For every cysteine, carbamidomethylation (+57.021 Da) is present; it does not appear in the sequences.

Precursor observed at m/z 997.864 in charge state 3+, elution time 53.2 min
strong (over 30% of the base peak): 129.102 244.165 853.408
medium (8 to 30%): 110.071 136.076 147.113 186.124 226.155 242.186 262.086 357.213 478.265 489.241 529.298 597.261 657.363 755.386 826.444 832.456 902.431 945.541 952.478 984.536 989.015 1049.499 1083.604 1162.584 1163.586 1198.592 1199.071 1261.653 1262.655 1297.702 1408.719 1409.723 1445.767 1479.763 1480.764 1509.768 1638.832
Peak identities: 129.10 [y1-H2O], 244.17 [y2], 853.41 [y7], 1509.77 [y13], 147.11 [y1], 136.08 [imm. Y], 242.19 [b2], 1445.77 [y13-CH4SO], 984.54 [b9], 755.39 [y13^2], 478.27 [y4], 657.36 [b6], 952.48 [y8], 529.30 [b5], 226.16 [y2-H2O], 1297.70 [b12], 1083.60 [b10]
Candidates:
* IKTADQDLVVDVGKPLTM(ox)VVPYDAYPK [confident, 99%]
Modifications: oxidation on M18
Calculated mass: 2990.5675 Da
Matched intensity: 51%
Bonds covered: 12 of 26
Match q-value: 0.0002
Neutral mass: 2990.570 Da

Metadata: The specimen is from Homo sapiens. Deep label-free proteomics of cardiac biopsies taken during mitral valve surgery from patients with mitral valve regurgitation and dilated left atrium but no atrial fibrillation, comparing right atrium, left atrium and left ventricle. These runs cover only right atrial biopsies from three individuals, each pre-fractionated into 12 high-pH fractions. The sample: material: right atrium biopsy; clinical group: mitral valve regurgitation; fraction: 3. Digestion was done with trypsin. These are HCD spectra acquired on Q Exactive.